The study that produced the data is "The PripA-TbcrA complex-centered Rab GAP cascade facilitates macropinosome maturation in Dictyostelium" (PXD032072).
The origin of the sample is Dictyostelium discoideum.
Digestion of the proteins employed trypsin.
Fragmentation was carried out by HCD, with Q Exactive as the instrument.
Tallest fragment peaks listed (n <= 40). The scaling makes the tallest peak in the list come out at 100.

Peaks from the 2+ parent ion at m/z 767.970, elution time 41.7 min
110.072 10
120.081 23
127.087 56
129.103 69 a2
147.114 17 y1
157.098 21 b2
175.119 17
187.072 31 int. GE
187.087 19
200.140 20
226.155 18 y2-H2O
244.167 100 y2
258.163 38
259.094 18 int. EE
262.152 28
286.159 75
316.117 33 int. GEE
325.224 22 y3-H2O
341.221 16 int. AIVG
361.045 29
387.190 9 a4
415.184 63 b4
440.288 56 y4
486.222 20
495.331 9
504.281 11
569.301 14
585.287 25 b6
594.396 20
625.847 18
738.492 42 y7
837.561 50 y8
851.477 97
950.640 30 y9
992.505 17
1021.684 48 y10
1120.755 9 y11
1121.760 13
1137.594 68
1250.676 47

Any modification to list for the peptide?
No, nothing to report.

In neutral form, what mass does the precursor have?
It is 1533.925 Da, since (m/z − 1.00728) × 2 gives that value.

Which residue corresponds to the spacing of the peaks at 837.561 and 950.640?
The two peaks differ by 113.079; this matches leucine or isoleucine (L/I), residue mass 113.084.

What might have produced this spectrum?
VGEEVAIVGIKPVPK (prob. 0.99)

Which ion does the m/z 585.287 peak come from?
m/z 585.287 is identified as b6, representing the first 6 residues (VGEEVA), charge 1+.

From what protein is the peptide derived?
Elongation factor Tu, mitochondrial (tufm, Q54HB2), residues 269 to 283.

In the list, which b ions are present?
b2, b4 and b6.